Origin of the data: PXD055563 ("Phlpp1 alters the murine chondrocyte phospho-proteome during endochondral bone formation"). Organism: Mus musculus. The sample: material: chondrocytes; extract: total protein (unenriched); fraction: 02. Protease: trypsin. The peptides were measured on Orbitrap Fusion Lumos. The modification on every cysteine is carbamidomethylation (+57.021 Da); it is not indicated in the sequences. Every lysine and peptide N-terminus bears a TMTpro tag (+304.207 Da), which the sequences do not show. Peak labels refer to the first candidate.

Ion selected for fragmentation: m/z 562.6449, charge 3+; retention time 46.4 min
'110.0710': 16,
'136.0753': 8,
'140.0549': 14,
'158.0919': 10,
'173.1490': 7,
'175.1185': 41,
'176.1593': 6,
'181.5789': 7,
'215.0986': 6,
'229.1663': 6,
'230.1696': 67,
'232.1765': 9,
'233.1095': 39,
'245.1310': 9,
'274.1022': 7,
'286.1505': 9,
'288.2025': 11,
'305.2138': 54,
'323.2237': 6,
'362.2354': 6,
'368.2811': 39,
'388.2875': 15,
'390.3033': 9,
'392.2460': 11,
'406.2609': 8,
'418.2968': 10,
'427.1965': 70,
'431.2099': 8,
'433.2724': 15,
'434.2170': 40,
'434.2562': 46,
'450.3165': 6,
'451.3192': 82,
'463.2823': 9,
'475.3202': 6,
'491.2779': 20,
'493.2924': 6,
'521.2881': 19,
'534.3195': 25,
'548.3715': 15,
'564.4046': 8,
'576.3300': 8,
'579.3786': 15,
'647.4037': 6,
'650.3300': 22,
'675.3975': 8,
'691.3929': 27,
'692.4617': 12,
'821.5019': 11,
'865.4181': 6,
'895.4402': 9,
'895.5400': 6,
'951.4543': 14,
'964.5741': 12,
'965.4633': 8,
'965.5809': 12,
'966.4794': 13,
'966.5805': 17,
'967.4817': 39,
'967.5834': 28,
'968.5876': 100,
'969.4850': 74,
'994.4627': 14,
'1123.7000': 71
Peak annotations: 305.2138 intact tag, 392.2460 b1, 451.3192 y1, 493.2924 a2, 521.2881 b2, 579.3786 y2, 650.3300 b3, 692.4617 y3, 821.5019 y4, 865.4181 b5, 994.4627 b6
Call: SEESQEIQK, 0.90
Modified residues: only the fixed ones
Elemental formula: C59[13C]14H122N14[15N]4O26
Theoretical neutral mass: 1684.9129 Da
Precursor error: -0.0 ppm
Matched intensity: 19%
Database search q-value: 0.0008
Species: Mus musculus
Stretches of unproven order: S4-Q5